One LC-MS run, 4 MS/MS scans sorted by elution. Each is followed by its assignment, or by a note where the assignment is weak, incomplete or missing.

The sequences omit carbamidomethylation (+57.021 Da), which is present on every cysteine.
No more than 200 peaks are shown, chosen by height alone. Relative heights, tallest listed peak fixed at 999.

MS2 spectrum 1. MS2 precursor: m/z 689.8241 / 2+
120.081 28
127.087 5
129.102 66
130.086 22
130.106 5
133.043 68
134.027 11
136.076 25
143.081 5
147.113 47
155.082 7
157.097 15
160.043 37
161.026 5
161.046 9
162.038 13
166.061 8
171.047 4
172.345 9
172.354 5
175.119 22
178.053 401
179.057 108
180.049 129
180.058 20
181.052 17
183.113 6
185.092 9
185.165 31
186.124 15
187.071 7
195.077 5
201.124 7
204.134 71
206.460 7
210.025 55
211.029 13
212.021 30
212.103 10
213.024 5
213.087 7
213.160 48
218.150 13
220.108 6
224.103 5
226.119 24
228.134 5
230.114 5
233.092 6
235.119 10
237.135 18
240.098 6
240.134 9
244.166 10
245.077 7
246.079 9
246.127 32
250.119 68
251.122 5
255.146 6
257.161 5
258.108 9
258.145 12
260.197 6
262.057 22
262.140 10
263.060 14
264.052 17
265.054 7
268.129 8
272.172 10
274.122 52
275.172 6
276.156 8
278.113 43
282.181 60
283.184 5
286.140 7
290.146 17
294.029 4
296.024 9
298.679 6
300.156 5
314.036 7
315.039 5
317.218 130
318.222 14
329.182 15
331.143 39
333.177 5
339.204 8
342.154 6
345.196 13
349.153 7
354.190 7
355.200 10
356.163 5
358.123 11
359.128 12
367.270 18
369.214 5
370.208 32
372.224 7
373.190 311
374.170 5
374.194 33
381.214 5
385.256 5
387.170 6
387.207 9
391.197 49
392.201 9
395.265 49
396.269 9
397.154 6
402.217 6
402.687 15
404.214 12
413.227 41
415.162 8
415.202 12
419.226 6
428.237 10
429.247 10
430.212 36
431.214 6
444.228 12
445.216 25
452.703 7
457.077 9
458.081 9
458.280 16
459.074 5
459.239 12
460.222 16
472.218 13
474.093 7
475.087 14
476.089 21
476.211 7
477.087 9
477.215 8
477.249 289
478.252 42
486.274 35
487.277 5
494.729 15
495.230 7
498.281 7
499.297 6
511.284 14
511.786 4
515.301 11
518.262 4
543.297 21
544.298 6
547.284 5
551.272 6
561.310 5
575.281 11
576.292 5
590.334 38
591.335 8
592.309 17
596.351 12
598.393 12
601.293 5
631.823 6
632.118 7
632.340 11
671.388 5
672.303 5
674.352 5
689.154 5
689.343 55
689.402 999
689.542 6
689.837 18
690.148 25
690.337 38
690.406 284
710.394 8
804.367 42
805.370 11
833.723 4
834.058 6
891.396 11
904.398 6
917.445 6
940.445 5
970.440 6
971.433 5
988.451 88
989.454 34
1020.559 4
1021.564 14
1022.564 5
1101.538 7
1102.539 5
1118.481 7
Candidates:
- NYLPSPCQSGQK [0.55]
Neutral mass: 1377.634 Da
Identified fragments:
147.113: y1
275.172: y2
419.226: y4
547.284: y5
804.367: y7
402.687: y7²⁺
891.396: y8
988.451: y9
494.729: y9²⁺
1101.538: y10
551.272: y10²⁺
278.113: b2
391.197: b3
575.281: b5
129.102: y1-H2O
130.086: y1-NH3
257.161: y2-H2O
258.145: y2-NH3
970.440: y9-H2O
373.190: b3-H2O
374.170: b3-NH3
250.119: a2
133.043: imm(C(cam))
136.076: imm(Y)
130.106: y1-H2O M+1
251.122: a2 M+1
374.194: b3-H2O M+1
392.201: b3 M+1
495.230: y9²⁺ M+1
805.370: y7 M+1
989.454: y9 M+1
1102.539: y10 M+1

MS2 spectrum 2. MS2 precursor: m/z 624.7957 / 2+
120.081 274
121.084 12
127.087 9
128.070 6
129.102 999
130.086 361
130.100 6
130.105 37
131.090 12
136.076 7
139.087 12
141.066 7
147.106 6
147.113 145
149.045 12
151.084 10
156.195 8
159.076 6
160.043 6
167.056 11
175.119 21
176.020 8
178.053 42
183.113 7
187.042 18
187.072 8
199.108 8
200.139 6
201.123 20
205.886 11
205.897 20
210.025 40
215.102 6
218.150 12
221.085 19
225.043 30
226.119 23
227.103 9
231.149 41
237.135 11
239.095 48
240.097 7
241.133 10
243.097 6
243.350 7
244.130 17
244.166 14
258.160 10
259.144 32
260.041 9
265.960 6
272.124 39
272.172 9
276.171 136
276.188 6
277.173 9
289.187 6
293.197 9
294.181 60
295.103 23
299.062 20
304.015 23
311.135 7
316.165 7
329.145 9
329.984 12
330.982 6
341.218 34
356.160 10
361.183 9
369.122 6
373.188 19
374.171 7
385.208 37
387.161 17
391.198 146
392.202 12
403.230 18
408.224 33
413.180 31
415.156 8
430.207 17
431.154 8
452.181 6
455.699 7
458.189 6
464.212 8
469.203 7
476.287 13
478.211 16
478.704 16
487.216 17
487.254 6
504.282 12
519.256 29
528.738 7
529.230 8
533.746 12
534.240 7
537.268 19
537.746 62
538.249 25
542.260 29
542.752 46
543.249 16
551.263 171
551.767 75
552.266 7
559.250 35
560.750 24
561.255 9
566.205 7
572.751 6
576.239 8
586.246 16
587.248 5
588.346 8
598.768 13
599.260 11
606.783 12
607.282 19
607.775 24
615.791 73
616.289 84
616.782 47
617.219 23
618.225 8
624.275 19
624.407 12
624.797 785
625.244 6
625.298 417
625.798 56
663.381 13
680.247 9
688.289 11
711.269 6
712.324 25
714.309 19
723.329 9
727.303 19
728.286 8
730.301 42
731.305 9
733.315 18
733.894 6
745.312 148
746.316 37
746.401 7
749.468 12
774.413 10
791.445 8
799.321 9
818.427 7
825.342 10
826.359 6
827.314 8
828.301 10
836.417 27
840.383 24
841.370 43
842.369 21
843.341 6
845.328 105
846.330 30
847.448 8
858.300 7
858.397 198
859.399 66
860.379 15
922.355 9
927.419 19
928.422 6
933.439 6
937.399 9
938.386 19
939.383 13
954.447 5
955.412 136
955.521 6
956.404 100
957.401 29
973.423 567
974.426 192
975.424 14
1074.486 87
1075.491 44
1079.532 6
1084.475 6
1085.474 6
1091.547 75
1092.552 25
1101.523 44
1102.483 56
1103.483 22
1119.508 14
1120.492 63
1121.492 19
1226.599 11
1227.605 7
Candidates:
- FKDLGEENFK plus a sodium ion in place of a proton (+21.982 Da), site not determined [0.90]
Neutral mass: 1247.577 Da
Identified fragments:
147.113: y1
294.181: y2
408.224: y3
537.268: y4
688.289: y5
745.312: y6
858.397: y7
973.423: y8
487.216: y8²⁺
1101.523: y9
551.263: y9²⁺
276.171: b2
391.198: b3
504.282: b4
712.324: b6
841.370: b7
955.412: b8
478.211: b8²⁺
1102.483: b9
129.102: y1-H2O
130.086: y1-NH3
519.256: y4-H2O
727.303: y6-H2O
728.286: y6-NH3
840.383: y7-H2O
478.704: y8-NH3²⁺
542.260: y9-H2O²⁺
542.752: y9-NH3²⁺
258.160: b2-H2O
259.144: b2-NH3
373.188: b3-H2O
374.171: b3-NH3
487.254: b4-NH3
937.399: b8-H2O
938.386: b8-NH3
469.203: b8-H2O²⁺
1084.475: b9-H2O
476.287: a4
927.419: a8
1074.486: a9
615.791: prec-H2O²⁺
616.289: prec-NH3²⁺
624.797: prec²⁺
244.130: int(KD)
120.081: imm(F)
121.084: imm(F) M+1
130.105: y1-H2O M+1
131.090: y1-NH3 M+1
277.173: b2 M+1
392.202: b3 M+1
543.249: y9-NH3²⁺ M+1
551.767: y9²⁺ M+1
552.266: y9²⁺ M+2
625.298: prec²⁺ M+1
625.798: prec²⁺ M+2
746.316: y6 M+1
842.369: b7 M+1
859.399: y7 M+1
928.422: a8 M+1
939.383: b8-NH3 M+1
974.426: y8 M+1
975.424: y8 M+2
1075.491: a9 M+1
1085.474: b9-H2O M+1
1103.483: b9 M+1

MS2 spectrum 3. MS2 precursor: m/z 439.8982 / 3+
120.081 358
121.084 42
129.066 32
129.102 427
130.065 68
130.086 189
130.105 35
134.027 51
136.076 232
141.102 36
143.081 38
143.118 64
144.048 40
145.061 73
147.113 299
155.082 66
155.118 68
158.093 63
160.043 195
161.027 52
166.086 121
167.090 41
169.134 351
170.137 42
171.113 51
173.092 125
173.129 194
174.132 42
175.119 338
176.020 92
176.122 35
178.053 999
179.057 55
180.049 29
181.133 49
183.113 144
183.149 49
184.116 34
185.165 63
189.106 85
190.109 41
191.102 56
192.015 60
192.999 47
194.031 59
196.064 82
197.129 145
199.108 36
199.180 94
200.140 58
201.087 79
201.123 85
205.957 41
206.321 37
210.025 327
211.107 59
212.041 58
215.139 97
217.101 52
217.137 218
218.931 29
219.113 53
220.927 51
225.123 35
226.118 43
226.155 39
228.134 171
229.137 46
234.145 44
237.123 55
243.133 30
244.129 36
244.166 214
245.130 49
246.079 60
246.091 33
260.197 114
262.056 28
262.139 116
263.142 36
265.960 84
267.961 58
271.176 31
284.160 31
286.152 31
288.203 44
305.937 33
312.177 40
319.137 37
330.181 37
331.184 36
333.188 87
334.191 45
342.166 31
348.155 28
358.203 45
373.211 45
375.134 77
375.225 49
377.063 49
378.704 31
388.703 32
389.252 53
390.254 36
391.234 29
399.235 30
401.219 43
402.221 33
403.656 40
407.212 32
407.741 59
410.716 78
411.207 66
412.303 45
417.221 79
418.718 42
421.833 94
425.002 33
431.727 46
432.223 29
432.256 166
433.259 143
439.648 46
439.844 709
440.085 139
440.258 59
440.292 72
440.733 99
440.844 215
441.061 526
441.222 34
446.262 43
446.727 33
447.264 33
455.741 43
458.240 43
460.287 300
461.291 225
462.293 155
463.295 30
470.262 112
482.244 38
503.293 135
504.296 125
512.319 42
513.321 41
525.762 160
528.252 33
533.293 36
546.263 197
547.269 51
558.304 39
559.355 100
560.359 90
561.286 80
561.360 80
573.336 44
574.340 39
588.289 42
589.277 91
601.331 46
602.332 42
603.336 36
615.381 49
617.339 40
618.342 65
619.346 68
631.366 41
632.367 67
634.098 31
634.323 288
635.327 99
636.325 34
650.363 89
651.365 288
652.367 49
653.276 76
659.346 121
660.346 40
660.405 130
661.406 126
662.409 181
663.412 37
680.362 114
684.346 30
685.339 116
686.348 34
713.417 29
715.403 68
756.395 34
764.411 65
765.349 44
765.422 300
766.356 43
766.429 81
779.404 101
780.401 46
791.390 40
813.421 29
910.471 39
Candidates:
- MKFPGPLENQR isolated at M+1 [0.75]
Neutral mass: 1316.673 Da (M+1 peak)
Identified fragments:
175.119: y1
417.221: y3
546.263: y4
659.346: y5
330.181: y5²⁺
756.395: y6
378.704: y6²⁺
813.421: y7
910.471: y8
455.741: y8²⁺
407.212: b3
561.286: b5
158.093: y1-NH3
286.152: y2-NH3
528.252: y4-H2O
533.293: a5
120.081: imm(F)
121.084: imm(F) M+1
176.122: y1 M+1
547.269: y4 M+1
660.346: y5 M+1

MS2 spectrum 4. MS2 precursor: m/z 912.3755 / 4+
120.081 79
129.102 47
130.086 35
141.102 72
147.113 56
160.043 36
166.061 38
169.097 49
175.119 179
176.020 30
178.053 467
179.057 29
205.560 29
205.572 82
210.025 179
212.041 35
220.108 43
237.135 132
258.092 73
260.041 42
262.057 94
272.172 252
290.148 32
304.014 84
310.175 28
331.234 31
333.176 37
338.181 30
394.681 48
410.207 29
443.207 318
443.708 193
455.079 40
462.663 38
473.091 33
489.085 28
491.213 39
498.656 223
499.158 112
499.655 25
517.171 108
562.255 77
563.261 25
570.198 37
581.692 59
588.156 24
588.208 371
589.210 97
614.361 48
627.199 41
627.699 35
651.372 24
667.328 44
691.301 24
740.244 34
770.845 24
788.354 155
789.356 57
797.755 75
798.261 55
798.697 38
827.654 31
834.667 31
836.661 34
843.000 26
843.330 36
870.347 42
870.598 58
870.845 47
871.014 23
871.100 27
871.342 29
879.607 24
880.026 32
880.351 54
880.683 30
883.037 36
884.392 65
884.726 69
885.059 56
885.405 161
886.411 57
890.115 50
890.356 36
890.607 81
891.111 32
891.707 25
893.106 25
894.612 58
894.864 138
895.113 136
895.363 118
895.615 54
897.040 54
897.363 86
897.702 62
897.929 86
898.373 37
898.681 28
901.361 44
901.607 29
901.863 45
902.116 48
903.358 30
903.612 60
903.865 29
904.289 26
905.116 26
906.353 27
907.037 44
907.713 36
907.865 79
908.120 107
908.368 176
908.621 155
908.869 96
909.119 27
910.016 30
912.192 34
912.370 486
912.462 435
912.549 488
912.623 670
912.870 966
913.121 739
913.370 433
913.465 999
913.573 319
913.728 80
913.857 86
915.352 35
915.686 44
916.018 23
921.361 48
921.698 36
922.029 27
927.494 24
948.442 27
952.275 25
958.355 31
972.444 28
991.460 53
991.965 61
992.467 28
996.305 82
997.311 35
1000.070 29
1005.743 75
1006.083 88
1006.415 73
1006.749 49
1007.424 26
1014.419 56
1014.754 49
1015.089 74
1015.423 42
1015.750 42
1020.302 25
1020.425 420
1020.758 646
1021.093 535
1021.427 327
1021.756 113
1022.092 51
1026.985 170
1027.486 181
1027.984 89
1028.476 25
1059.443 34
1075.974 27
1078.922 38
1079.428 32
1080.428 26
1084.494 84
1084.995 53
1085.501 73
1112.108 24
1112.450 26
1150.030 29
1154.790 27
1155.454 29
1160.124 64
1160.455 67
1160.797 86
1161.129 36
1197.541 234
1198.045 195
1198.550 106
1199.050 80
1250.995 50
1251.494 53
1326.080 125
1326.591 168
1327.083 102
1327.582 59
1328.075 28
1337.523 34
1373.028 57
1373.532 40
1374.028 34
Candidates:
- APGSCDPGTDPCPEDASTPRPPEASSSPPEGSQDR with a potassium ion in place of a proton (+37.956 Da) (unlocalised) [0.40]
Neutral mass: 3645.473 Da
Identified fragments:
175.119: y1
290.148: y2
562.255: y5
691.301: y6
788.354: y7
394.681: y7²⁺
885.405: y8
443.207: y8²⁺
972.444: y9
770.845: y15²⁺
991.460: y19²⁺
1026.985: y20²⁺
1084.494: y21²⁺
1197.541: y23²⁺
798.697: y23³⁺
1326.080: y25²⁺
884.392: y25³⁺
1020.425: y29³⁺
1112.108: y31³⁺
1160.124: y33³⁺
870.347: y33⁴⁺
894.612: y34⁴⁺
169.097: b2
588.208: b6
996.305: b10
1250.995: b24²⁺
1075.974: y21-NH3²⁺
570.198: b6-H2O
1373.028: b27-NH3²⁺
141.102: a2
907.865: prec-H2O⁴⁺
908.120: prec-NH3⁴⁺
912.370: prec⁴⁺
517.171: int(PGSCD)
443.708: y8²⁺ M+1
563.261: y5 M+1
589.210: b6 M+1
789.356: y7 M+1
870.598: y33⁴⁺ M+1
870.845: y33⁴⁺ M+2
871.100: y33⁴⁺ M+3
884.726: y25³⁺ M+1
885.059: y25³⁺ M+2
886.411: y8 M+1
894.864: y34⁴⁺ M+1
895.113: y34⁴⁺ M+2
895.363: y34⁴⁺ M+3
908.368: prec-NH3⁴⁺ M+1
908.621: prec-NH3⁴⁺ M+2
908.869: prec-NH3⁴⁺ M+3
912.623: prec⁴⁺ M+1
912.870: prec⁴⁺ M+2
913.121: prec⁴⁺ M+3
991.965: y19²⁺ M+1
992.467: y19²⁺ M+2
997.311: b10 M+1
1020.758: y29³⁺ M+1
1021.093: y29³⁺ M+2
1021.427: y29³⁺ M+3
1027.486: y20²⁺ M+1
1027.984: y20²⁺ M+2
1084.995: y21²⁺ M+1
1085.501: y21²⁺ M+2
1112.450: y31³⁺ M+1
1160.455: y33³⁺ M+1
1160.797: y33³⁺ M+2
1161.129: y33³⁺ M+3
1198.045: y23²⁺ M+1
1198.550: y23²⁺ M+2
1199.050: y23²⁺ M+3
1251.494: b24²⁺ M+1
1326.591: y25²⁺ M+1
1327.083: y25²⁺ M+2
1327.582: y25²⁺ M+3
1373.532: b27-NH3²⁺ M+1
1374.028: b27-NH3²⁺ M+2

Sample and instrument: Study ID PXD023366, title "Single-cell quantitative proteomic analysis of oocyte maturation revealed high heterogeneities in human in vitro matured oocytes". Material from Homo sapiens was analysed. Single oocytes lysed in RapiGest, reduced with DTT, alkylated with iodoacetamide, digested with trypsin, desalted on StageTips; label-free LC-MS/MS on a Q Exactive HF. Experimental condition: material: oocyte (single cell); time: germinal vesicle stage; treatment: none (immature). The enzyme used for digestion was trypsin. The measurements used Q Exactive HF as the mass spectrometer and HCD for fragmentation.